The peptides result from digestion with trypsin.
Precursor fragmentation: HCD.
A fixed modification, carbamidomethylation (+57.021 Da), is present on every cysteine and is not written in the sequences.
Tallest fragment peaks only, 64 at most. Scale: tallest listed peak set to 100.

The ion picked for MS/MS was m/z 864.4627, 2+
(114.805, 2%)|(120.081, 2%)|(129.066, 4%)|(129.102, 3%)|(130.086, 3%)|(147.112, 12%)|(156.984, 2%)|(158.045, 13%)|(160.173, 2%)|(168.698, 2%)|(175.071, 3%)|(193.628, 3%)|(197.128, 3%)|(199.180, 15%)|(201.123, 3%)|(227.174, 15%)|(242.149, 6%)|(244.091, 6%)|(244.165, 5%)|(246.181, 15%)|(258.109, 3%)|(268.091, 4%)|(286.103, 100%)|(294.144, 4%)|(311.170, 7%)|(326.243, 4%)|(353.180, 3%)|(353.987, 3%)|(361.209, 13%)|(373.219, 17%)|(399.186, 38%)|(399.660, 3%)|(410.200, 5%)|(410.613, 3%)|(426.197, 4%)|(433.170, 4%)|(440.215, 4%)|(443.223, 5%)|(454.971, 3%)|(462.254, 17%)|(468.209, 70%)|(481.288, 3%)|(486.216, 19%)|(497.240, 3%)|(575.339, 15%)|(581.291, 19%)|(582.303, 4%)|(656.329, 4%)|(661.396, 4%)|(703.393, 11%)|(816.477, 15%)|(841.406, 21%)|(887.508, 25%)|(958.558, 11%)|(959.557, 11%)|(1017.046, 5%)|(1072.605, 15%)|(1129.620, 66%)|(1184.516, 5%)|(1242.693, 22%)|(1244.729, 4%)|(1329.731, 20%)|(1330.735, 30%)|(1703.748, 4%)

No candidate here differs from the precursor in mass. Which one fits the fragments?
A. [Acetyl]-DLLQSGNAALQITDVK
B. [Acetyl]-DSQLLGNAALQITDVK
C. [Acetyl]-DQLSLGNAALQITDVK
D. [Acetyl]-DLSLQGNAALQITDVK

[Acetyl]-DQLSLGNAALQITDVK, listed as C.

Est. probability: 0.99
Marked peaks:
ion	m/z
y1-H2O	129.102
y1-NH3	130.086
y1	147.112
b1	158.045
internal LS	201.123
internal QL	242.149
y2	246.181
a2	258.109
b2-H2O	268.091
b2	286.103
y3	361.209
b3	399.186
y4	462.254
b4-H2O	468.209
b4	486.216
y5	575.339
b5-H2O	581.291
b6	656.329
y6	703.393
y7	816.477
b8	841.406
y8	887.508
y9	958.558
y9 isotope	959.557
y10	1072.605
y11	1129.620
y12	1242.693
y13	1329.731
y13 isotope	1330.735